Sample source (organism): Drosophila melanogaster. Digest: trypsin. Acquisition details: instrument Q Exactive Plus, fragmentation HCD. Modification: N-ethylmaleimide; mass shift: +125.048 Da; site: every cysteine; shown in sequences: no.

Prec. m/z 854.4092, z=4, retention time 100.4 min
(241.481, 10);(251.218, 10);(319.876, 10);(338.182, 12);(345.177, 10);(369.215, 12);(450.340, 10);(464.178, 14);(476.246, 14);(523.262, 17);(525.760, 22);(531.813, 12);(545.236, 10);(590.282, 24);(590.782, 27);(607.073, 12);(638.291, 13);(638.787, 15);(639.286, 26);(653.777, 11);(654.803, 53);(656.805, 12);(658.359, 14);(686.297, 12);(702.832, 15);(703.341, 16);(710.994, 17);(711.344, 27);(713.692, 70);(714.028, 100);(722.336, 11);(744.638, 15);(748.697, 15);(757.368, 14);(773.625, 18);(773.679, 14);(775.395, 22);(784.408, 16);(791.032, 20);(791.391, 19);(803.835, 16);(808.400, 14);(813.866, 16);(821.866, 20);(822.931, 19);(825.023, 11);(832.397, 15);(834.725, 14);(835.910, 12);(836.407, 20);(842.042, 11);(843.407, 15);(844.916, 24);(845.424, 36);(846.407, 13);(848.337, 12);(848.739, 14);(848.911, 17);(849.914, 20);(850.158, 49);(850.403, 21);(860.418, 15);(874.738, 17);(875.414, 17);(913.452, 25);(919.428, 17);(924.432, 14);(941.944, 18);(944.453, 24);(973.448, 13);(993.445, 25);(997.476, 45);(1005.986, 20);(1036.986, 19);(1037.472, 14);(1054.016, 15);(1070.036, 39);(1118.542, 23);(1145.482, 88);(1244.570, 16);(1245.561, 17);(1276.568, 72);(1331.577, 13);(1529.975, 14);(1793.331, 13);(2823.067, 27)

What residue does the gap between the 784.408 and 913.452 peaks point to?
For a gap of 129.044, the match is glutamate (E), with residue mass 129.043.

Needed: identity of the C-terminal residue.
Lysine, K.

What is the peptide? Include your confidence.
IRQEWAEHEELFQGEKKPADSDSLDNQSK (confidence 0.99)

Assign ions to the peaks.
y4 476.246
y7 791.391
y9 993.445
y12 1276.568
y12++ 638.787
y13++ 702.832
y18++ 997.476
y19++ 1054.016
y22+++ 834.725
b6 784.408
b7 913.452
b8++ 525.760
b9++ 590.282
b10++ 654.803
b11++ 711.344
b13++ 848.911
b15++ 941.944
b16++ 1005.986
b17++ 1070.036
b17+++ 713.692
b22+++ 875.414
y3-NH3 345.177
p-H2O++++ 849.914
p-NH3++++ 850.158
b9++ isotope 590.782
b17+++ isotope 714.028
p-NH3++++ isotope 850.403

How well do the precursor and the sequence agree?
Compared with the calculated m/z (854.4104), the error amounts to -1.4 ppm.

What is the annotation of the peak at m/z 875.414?
m/z 875.414: b22+++, the first 22 residues (IRQEWAEHEELFQGEKKPADSD), charge 3+.

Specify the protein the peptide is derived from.
phosphatidate phosphatase (Lpin, Q8SXP0), residues 199 to 227; the same sequence is also encoded elsewhere (other genes: 1).